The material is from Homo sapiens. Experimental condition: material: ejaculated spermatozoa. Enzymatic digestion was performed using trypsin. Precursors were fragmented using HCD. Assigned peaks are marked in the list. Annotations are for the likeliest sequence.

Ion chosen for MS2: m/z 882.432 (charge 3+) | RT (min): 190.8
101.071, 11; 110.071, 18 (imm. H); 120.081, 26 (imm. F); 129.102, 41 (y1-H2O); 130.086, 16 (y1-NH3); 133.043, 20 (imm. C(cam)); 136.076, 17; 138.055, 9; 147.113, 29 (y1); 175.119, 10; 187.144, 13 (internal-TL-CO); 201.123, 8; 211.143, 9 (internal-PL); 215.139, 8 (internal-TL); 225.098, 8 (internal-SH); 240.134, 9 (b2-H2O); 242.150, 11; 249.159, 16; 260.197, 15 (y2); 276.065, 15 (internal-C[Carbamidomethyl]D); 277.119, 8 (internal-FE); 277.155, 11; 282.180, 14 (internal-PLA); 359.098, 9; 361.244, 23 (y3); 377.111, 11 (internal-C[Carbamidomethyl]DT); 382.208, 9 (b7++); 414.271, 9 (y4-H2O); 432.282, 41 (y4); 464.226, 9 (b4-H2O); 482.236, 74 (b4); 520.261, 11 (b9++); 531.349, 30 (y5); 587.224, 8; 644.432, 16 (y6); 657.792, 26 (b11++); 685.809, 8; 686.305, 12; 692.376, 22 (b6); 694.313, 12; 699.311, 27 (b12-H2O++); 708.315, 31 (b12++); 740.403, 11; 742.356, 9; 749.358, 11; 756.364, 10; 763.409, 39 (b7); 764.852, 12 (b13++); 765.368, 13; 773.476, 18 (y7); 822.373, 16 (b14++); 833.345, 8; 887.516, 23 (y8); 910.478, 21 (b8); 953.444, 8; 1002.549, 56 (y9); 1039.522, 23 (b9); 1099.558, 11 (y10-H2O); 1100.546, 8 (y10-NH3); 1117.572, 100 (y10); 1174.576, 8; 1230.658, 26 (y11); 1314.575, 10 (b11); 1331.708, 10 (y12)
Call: KESHPLAFEC[Carbamidomethyl]DTLDN[Deamidated]NEIVATIK, 0.80 or KESHPLAFEC[Carbamidomethyl]DTLDNN[Deamidated]EIVATIK, 0.15
Same sequence; the site is what is uncertain.
Protein match: Sperm acrosome membrane-associated protein 1 (SPACA1, Q9HBV2)
Position in protein: 174-196
Organism: Homo sapiens
Neutral mass: 2644.274 Da